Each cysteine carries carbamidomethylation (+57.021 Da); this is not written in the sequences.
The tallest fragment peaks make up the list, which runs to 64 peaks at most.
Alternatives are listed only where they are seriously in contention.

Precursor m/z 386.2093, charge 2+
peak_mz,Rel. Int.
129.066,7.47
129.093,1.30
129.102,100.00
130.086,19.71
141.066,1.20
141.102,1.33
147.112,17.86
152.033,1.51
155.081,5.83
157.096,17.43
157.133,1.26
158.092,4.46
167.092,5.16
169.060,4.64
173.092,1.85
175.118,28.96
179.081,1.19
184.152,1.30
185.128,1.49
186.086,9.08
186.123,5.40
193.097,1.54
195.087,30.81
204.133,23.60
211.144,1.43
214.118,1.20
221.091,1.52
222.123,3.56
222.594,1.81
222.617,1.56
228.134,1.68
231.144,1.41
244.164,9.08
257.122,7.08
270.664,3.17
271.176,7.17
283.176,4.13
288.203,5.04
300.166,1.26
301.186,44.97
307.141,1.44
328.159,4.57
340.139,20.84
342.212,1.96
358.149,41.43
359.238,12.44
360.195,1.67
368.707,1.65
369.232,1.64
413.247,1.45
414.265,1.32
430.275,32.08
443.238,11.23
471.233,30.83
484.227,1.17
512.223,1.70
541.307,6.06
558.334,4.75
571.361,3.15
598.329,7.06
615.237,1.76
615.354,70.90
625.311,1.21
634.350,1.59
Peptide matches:
  HGYIPGK [confident, 99%]
Formula: C36H54N10O9
Mass error: -4.5 ppm
Intensity explained: 55%
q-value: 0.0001
Protein's organism: Mus musculus
Neutral mass: 770.404 Da
Peak annotations:
y1-H2O 129.102
y1-NH3 130.086
y1 147.112
a2 167.092
y2-H2O 186.123
b2 195.087
y2 204.133
y3-H2O 283.176
y3 301.186
b3-H2O 340.139
b3 358.149
y4 414.265
a4 443.238
b4 471.233
b6 625.311
y6 634.350

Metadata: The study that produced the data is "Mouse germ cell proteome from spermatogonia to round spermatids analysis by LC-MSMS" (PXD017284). This sample is of Mus musculus origin. Sample details: material: male germ cells; fraction: fraction 2. Enzymatic digestion was performed using trypsin. Spectra were acquired by HCD fragmentation; the instrument was Q Exactive HF.